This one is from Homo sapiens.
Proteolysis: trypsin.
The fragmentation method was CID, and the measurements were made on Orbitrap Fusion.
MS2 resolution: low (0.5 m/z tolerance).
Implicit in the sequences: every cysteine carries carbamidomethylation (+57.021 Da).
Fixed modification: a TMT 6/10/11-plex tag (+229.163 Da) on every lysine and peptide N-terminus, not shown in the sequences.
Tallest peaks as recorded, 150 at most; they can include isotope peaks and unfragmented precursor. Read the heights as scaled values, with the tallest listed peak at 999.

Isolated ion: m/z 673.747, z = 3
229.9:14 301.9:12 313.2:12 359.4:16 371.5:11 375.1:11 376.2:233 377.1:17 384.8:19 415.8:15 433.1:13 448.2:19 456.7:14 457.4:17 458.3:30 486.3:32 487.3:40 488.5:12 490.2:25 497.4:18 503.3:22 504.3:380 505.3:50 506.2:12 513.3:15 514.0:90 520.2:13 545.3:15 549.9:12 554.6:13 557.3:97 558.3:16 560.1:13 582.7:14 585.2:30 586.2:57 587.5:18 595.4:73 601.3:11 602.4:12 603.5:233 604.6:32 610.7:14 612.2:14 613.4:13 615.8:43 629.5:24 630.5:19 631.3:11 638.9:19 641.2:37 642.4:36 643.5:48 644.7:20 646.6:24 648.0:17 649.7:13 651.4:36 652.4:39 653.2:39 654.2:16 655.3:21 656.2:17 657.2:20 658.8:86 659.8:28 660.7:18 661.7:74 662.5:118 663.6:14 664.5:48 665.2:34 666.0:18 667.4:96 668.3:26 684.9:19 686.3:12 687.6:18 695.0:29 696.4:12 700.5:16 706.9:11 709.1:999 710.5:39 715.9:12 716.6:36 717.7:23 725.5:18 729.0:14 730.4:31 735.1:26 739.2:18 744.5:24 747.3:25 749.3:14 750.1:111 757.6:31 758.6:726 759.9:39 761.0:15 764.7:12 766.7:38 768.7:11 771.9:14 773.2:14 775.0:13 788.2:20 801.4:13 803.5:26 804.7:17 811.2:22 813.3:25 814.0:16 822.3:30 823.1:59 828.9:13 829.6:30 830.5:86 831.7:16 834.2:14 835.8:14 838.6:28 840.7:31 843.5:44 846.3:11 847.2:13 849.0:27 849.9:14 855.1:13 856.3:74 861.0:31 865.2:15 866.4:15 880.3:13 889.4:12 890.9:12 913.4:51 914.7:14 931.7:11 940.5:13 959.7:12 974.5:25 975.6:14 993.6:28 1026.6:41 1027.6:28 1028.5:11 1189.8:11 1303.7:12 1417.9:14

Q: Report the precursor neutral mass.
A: 2018.219 Da, found by subtracting 1.00728 from the m/z and multiplying the difference by 3.

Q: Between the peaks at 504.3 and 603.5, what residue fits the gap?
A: Spacing 99.2 -> valine (V), residue mass 99.1.

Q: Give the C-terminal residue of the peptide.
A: That is lysine (K).

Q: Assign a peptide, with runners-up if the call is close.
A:
1) DIVISVGIYNLVQK (confidence 99%)

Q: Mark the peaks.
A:
mz,ion
376.2,y1
377.1,y1 iso1
458.3,b2
486.3,y2-H2O
504.3,y2
505.3,y2 iso1
514.0,b8²⁺
557.3,b3
558.3,b3 iso1
595.4,b9²⁺
603.5,y3
604.6,y3 iso1
709.1,b11²⁺
758.6,b12²⁺
830.5,y5
831.7,y5 iso1
913.4,b7
993.6,y6
1026.6,b8
1027.6,b8 iso1